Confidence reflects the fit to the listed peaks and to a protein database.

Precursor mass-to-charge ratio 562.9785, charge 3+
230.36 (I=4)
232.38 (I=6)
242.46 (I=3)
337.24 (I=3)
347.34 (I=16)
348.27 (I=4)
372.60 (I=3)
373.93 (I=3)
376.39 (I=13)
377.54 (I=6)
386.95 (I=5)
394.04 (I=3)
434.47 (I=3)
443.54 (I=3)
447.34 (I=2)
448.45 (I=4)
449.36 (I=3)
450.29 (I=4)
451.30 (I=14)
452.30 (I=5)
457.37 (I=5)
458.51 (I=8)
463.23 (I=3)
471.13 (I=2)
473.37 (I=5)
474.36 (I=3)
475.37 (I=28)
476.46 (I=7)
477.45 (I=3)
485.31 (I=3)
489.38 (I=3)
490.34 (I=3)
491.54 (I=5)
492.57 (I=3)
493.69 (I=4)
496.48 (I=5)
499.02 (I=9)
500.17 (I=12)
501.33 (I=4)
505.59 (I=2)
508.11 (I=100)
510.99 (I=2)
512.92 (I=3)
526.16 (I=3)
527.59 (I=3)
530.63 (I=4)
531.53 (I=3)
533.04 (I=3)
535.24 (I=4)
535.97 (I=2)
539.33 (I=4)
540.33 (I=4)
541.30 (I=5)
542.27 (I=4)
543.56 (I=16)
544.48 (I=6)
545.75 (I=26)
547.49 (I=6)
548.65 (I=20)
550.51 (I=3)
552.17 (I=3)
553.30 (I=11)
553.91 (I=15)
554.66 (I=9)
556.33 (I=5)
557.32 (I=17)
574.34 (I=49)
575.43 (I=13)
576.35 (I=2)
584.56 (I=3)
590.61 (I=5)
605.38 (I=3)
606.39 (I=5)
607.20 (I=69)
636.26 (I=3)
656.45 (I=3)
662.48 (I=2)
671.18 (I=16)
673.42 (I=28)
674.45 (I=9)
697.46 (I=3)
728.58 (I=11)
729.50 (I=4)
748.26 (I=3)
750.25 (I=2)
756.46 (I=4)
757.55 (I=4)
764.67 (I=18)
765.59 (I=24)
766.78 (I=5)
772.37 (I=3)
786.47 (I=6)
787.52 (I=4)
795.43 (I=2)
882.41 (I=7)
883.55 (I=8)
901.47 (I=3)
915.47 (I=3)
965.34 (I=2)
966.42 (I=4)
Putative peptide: DK(+229.16)AEVELVVQDGR
How sure: very high
Calculated monoisotopic mass: 1685.9151 Da; Precursor mass error: -0.8 ppm; Intensity explained: 44%; Backbone bonds with an ion: 7 of 12; Source protein: Vascular cell adhesion protein 1 (Q544V4); Protein positions: 300-312
Fragment ions: 347.34 y3 | 451.30 b6²⁺ | 473.37 b2 | 475.37 y4 | 476.46 y4 13C | 499.02 b7-H2O²⁺ or y9-H2O²⁺ | 508.11 y9²⁺ or b7²⁺ | 574.34 y5 | 575.43 y5 13C | 607.20 b9²⁺ | 671.18 b10²⁺ | 673.42 y6 or b4 | 728.58 b11²⁺ | 901.47 b6 | 915.47 y8

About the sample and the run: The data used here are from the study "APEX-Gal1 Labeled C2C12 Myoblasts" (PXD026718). Sampled organism(s): Mus musculus. Conditions of this sample: strain: C2C12; material: myoblast cells; treatment: APEX-galectin-1 proximity labeling; extract: streptavidin enrichment of biotinylated proteins. Proteins were digested with trypsin. MS/MS on Orbitrap Fusion, fragmentation by CID. Fragment tolerance: 0.5 m/z.